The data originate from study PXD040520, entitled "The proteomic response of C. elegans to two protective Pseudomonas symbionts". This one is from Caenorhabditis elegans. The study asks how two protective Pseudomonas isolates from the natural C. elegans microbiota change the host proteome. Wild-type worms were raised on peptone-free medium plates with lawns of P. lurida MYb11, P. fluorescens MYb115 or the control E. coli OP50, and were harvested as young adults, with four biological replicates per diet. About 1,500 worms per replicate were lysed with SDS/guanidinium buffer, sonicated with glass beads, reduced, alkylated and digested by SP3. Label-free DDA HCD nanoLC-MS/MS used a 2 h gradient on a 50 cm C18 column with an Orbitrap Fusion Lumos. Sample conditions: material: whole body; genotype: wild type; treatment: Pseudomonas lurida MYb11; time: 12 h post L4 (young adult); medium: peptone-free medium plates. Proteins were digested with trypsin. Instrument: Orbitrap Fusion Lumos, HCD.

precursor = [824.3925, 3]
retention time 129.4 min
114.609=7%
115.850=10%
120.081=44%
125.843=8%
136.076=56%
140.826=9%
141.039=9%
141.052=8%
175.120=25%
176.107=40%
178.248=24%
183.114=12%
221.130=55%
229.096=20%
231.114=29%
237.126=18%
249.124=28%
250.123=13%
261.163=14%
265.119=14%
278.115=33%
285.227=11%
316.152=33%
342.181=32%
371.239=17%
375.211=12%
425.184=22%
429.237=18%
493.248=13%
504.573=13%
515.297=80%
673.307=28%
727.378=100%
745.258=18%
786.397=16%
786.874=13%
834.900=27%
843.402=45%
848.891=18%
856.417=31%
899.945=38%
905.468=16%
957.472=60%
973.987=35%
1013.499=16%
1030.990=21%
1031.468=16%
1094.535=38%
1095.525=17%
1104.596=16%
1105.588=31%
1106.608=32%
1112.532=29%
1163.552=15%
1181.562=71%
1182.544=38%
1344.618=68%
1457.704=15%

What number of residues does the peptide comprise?
Residue count: 21.

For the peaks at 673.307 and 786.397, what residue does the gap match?
With a residue mass of 113.084, leucine or isoleucine (L/I) matches the gap of 113.090.

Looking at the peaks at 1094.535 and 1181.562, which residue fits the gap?
Gap 87.027: serine (S), residue mass 87.032.

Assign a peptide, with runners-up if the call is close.
FTYNFINNLYSHTEPDGSPVR
Confidence: high, 99%

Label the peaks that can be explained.
120.081 is imm F, 136.076 is imm Y, 175.120 is y1, 221.130 is a2, 229.096 is int. NN, 231.114 is b2-18, 237.126 is int. TY-28, 249.124 is b2, 261.163 is int. FI, 265.119 is int. TY, 278.115 is int. YN, 342.181 is int. INN, 371.239 is y3, 425.184 is int. YNF, 515.297 is y5, 673.307 is b5, 727.378 is y7, 786.397 is b6, 834.900 is y15-17^2, 843.402 is y15^2, 856.417 is y8, 899.945 is y16^2, 957.472 is y9, 1094.535 is y10, 1163.552 is y11-18, 1181.562 is y11, 1344.618 is y12, 1457.704 is y13

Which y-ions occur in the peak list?
y1, y3, y5, y7, y8, y9, y10, y11, y12, y13, y15 and y16.